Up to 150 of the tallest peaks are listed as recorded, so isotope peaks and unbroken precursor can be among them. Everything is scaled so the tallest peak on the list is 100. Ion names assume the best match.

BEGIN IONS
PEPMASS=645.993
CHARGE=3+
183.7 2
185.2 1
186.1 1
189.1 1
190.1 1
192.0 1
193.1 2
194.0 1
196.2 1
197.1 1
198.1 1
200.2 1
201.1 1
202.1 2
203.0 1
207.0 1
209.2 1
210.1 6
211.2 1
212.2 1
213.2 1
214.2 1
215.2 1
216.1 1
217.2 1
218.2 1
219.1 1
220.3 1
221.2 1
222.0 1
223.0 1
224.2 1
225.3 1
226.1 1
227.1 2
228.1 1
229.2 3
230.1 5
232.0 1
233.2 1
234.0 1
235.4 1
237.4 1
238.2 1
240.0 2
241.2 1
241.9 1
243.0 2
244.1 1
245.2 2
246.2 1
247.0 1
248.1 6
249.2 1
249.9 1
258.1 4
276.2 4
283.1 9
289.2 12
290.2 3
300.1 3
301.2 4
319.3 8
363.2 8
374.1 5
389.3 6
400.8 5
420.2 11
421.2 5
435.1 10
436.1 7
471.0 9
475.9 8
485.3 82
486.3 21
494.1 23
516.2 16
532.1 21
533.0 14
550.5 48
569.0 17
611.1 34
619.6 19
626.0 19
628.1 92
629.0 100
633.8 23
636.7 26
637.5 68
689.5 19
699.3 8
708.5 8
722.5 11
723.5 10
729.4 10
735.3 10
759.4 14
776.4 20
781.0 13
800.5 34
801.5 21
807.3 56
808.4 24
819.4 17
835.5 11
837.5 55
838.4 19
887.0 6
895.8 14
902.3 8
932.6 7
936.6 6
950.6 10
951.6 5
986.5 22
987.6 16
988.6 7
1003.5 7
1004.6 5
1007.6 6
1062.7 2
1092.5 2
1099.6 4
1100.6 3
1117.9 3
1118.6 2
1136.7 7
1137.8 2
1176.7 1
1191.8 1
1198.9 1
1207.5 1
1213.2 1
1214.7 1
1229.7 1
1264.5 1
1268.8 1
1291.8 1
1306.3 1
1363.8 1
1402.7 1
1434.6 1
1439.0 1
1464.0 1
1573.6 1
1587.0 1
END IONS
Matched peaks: 248.1 = y2, 319.3 = y3, 420.2 = y4, 722.5 = y7, 837.5 = y8, 950.6 = y9, 475.9 = y9^2+, 1136.7 = y10, 569.0 = y10^2+, 258.1 = b4^2+, 729.4 = b6, 800.5 = b7, 400.8 = b7^2+, 986.5 = b8, 494.1 = b8^2+, 1099.6 = b9, 550.5 = b9^2+, 708.5 = b12^2+, 895.8 = b16^2+, 230.1 = y2-H2O, 301.2 = y3-H2O, 819.4 = y8-H2O, 229.2 = a2, 801.5 = b7 iso1, 838.4 = y8 iso1, 951.6 = y9 iso1, 987.6 = b8 iso1, 1137.8 = y10 iso1
Possible sequences: {"[Carbamidomethyl]-KAEETIAWLDSNTTATK": "unlikely, 35%", "KAE[Carbamidomethyl]ETIAWLDSNTTATK": "unlikely, 15%", "KAEE[Carbamidomethyl]TIAWLDSNTTATK": "unlikely, 15%", "K[Carbamidomethyl]AEETIAWLDSNTTATK": "unlikely, 10%", "none of these": "unlikely, 25%"}
Precursor neutral mass: 1934.957 Da

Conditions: The sample was sourced from Saccharomyces cerevisiae. Sample conditions: material: Snf2-GFP affinity purification; extract: GFP nanobody pull-down, in-gel trypsin digest. The proteins underwent trypsin digestion. Measurements were performed with Orbitrap Fusion as the instrument. Fragments were measured at unit resolution, so match them within 0.5 m/z.